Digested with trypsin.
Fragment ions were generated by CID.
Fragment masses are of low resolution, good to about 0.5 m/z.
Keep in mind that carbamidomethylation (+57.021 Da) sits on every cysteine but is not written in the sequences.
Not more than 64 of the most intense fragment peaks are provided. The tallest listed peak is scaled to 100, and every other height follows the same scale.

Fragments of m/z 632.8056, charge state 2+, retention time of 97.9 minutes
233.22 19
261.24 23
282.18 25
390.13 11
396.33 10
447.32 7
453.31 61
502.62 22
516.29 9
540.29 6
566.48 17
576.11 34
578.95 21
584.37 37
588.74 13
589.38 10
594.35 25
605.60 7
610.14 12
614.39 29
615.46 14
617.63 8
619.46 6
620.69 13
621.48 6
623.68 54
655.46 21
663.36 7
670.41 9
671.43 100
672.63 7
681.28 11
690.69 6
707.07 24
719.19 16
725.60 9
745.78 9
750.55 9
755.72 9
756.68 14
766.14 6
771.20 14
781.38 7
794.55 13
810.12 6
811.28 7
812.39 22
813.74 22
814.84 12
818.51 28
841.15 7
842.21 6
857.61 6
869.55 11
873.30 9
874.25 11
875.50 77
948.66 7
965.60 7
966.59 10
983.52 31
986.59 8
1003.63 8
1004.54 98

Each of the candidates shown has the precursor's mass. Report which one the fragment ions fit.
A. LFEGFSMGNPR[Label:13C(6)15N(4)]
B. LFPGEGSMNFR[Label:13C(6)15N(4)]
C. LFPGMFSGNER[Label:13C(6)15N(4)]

A, namely LFEGFSMGNPR[Label:13C(6)15N(4)].

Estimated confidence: 0.99
Peak identities: 671.43 [y(6)]; 1004.54 [y(9)]; 875.50 [y(8)]; 453.31 [y(4)]; 623.68 [p-H2O^2+]; 584.37 [y(5)]; 983.52 [b(9)]; 818.51 [y(7)]; 282.18 [y(2)]; 594.35 [b(5)]; 261.24 [b(2)]; 812.39 [b(7)]; 233.22 [a(2)]; 390.13 [b(3)]; 681.28 [b(6)]; 869.55 [b(8)]; 396.33 [y(3)]; 986.59 [y(9)-H2O]; 965.60 [b(9)-H2O]; 663.36 [b(6)-H2O]; 447.32 [b(4)]; 857.61 [y(8)-H2O]